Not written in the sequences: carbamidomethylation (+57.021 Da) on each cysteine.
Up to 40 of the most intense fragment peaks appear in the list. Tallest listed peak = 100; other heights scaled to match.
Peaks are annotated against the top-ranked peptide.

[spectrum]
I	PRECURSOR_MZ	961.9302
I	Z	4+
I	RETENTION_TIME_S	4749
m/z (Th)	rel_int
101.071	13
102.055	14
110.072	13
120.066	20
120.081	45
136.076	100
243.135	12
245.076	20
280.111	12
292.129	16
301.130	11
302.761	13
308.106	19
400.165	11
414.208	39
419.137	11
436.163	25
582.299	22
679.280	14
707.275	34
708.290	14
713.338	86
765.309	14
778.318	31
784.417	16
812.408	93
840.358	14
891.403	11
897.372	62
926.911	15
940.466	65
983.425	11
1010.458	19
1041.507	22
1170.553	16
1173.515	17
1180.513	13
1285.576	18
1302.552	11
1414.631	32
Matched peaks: 136.076 [imm(Y)]; 812.408 [b7]; 713.338 [b6]; 940.466 [b8]; 897.372 [y8]; 120.081 [imm(F)]; 414.208 [b3]; 1414.631 [b12]; 436.163 [int QFC]; 582.299 [b5]; 1041.507 [b9]; 245.076 [int ED]; 120.066 [y1]; 308.106 [int FC]; 1010.458 [y9]; 1285.576 [b11]; 1173.515 [y10]; 784.417 [a7]; 292.129 [int YQ]; 1170.553 [b10]; 926.911 [b15^2]; 840.358 [y7]; 102.055 [a1]; 101.071 [imm(Q)]; 110.072 [imm(H)]; 243.135 [int LE]; 280.111 [int FC-CO]; 301.130 [int HY]; 1302.552 [y11]
Ranking:
* (+27.99)-TQRPAMVQTEDEYQFCFQAALEYLGSFDHYAT	very likely, 90%
Molecular formula: C171H242N42O56S2
Theoretical neutral mass: 3843.6821 Da
Mass error: +2.5 ppm
Precursor neutral mass: 3843.692 Da
Residues whose order the peaks leave open: T1-R3, P4-A5, Y13-F15, C16-L21, S26-A31

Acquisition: Species listed for the study: Mus musculus and Rattus norvegicus. Proteolysis was carried out with trypsin.